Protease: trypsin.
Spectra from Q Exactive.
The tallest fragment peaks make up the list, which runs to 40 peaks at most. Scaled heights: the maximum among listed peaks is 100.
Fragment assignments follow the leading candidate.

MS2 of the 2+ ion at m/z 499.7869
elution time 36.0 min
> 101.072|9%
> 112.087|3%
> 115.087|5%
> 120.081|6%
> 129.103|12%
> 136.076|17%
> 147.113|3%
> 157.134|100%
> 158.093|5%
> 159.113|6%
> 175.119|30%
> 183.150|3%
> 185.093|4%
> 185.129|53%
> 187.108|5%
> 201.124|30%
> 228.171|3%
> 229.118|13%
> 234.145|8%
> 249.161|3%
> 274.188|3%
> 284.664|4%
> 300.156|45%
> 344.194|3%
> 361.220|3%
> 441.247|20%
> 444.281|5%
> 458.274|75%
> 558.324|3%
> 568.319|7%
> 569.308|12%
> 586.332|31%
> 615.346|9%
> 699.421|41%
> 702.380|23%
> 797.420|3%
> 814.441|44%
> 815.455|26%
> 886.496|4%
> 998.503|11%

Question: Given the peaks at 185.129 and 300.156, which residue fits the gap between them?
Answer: Here the gap is 115.027, a match for aspartate (D) with its residue mass of 115.027.

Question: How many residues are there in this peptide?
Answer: A total of 9 residues.

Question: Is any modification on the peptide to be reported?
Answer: None to report.

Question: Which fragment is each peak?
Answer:
175.119  y1 +R
274.188  y2 +V
361.220  y3 +S
458.274  y4 +P
586.332  y5 +Q
699.421  y6 +I
814.441  y7 +D
185.129  b2 +AL
300.156  b3 +D
158.093  y1-NH3
344.194  y3-NH3
441.247  y4-NH3
568.319  y5-H2O
569.308  y5-NH3
284.664  y5-H2O 2+
797.420  y7-NH3
157.134  a2
159.113  internal-SV-CO
185.093  internal-PS
187.108  internal-SV
201.124  internal-LD-CO
229.118  internal-LD
101.072  Q immonium
112.087  R-NH3 immonium

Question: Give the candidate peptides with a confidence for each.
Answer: ALDIQPSVR 0.99
Likely also present: IAISGGGPLSK, 2+, precursor 500.30. Ions: y1 147.113, y2 234.145, y4 444.281, y6 558.324, y7 615.346, y8 702.380, y10 886.496